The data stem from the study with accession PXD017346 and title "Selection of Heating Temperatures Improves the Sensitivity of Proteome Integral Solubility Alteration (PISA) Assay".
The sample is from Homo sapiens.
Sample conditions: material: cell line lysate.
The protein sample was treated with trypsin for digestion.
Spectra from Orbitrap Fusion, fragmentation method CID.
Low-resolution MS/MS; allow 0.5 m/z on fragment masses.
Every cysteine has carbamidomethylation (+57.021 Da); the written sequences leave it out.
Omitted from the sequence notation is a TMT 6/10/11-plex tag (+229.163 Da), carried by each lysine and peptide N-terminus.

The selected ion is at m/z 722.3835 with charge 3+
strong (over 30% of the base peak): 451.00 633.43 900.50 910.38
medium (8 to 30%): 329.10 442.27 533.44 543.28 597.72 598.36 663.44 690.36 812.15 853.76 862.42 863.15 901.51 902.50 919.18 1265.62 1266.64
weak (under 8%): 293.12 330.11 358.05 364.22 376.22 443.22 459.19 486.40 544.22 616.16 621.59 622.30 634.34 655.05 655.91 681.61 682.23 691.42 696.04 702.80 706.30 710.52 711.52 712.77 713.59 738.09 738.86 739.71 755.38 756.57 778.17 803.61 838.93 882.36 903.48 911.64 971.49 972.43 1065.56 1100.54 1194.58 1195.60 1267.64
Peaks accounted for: 329.10 = y3, 442.27 = y4, 443.22 = y4 13C, 451.00 = y8(2+), 486.40 = y9(2+), 533.44 = b6(2+), 543.28 = y5, 544.22 = y5 13C, 597.72 = b7(2+), 633.43 = b8(2+), 690.36 = y6, 691.42 = y6 13C, 755.38 = b4, 812.15 = b11(2+), 862.42 = b12(2+), 900.50 = y8, 901.51 = y8 13C, 910.38 = b13-18(2+), 919.18 = b13(2+), 971.49 = y9, 972.43 = y9 13C, 1065.56 = b6, 1100.54 = y10, 1194.58 = b7, 1195.60 = b7 13C, 1265.62 = b8, 1266.64 = b8 13C
Match: FSQYFYEAPIFTIPGR (confidence 0.99)
Chemical formula: C103[13C]4H150N21[15N]O26; Mass error: +4.2 ppm; Explained intensity: 72%; From protein: ATP-dependent RNA helicase DHX8 (DHX8, Q14562); Residues: 725-740; Residues whose order the peaks leave open: F1-Y4, F5-Y6, P9-I10, P14-R16